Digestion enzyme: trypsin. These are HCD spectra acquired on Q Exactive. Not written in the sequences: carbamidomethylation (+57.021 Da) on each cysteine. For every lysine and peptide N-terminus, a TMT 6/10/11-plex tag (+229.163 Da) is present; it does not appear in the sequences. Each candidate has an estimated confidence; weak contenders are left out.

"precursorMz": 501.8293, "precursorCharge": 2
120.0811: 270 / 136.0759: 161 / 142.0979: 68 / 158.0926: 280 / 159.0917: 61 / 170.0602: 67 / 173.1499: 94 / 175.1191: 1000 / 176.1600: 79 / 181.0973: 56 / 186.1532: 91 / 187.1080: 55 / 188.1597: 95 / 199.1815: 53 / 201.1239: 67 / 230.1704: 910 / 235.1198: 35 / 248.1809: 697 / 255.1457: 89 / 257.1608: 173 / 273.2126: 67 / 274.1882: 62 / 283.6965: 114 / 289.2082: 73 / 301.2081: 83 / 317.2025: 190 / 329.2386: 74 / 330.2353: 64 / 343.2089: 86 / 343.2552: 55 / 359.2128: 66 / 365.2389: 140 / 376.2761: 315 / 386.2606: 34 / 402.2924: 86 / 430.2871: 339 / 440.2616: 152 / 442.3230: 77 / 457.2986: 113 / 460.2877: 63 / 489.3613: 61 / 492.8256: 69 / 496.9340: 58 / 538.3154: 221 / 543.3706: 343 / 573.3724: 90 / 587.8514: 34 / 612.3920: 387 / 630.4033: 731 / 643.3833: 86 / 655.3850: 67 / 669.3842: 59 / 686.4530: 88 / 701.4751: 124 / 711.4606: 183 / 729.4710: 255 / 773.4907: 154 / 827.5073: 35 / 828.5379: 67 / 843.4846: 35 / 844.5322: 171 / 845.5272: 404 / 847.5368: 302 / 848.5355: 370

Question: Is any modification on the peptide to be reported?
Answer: None.

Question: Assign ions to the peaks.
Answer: 175.1191: y1 +R | 274.1882: y2 +V | 460.2877: y4 +SV | 573.3724: y5 +I | 686.4530: y6 +L | 317.2025: b1 +S | 430.2871: b2 +L | 543.3706: b3 +I | 630.4033: b4 +S | 729.4710: b5 +V | 828.5379: b6 +V | 158.0926: y1-NH3 | 257.1608: y2-NH3 | 612.3920: b4-H2O | 711.4606: b5-H2O | 289.2082: a1 | 402.2924: a2 | 701.4751: a5 | 492.8256: precursor-H2O++ | 187.1080: int SV | 201.1239: int IS | 230.1704: tag ion

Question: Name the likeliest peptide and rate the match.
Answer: SLISVVR (confidence 99%)

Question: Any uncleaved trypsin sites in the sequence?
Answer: None present.

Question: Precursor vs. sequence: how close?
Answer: Theory gives m/z 501.8291; the error is then +0.4 ppm.

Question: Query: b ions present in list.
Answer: b1, b2, b3, b4, b5 and b6.

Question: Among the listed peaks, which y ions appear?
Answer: y1, y2, y4, y5 and y6.